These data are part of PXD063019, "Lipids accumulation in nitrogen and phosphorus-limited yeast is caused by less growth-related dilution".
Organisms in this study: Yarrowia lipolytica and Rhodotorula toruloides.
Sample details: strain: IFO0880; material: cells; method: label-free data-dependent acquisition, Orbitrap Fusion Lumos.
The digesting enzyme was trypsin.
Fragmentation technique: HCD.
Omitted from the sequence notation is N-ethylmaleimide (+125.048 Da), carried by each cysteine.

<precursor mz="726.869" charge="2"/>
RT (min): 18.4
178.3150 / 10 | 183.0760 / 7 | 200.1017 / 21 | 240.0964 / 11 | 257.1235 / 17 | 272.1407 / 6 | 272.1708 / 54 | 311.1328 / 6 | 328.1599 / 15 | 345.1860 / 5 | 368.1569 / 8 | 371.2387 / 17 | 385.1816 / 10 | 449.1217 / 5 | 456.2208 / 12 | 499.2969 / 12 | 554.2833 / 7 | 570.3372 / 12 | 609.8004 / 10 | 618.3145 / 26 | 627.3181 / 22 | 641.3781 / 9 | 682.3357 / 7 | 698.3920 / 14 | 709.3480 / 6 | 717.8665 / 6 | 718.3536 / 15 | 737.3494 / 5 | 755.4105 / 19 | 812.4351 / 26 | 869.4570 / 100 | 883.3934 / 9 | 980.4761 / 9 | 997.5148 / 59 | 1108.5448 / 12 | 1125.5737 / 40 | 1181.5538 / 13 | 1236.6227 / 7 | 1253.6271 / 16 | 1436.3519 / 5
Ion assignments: 272.1708 y2, 371.2387 y3, 499.2969 y4, 570.3372 y5, 641.3781 y6, 698.3920 y7, 755.4105 y8, 812.4351 y9, 869.4570 y10, 997.5148 y11, 1125.5737 y12, 1253.6271 y13, 627.3181 y13++, 200.1017 b2, 328.1599 b3, 456.2208 b4, 883.3934 b10, 1181.5538 b13, 1108.5448 y12-NH3, 183.0760 b2-NH3, 311.1328 b3-NH3, 717.8665 precursor-H2O++, 718.3536 precursor-NH3++, 257.1235 QQ internal, 385.1816 QQQ internal
Peptide: AQQQQGGGGAAQVPR (confidence 0.99)
Mods: none
Formula: C58H97N23O21
Theoretical neutral mass: 1451.7229 Da
Explained intensity: 81%
Bond coverage: 12 of 14
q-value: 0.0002
Residues whose order the peaks leave open: A1-Q2, P14-R15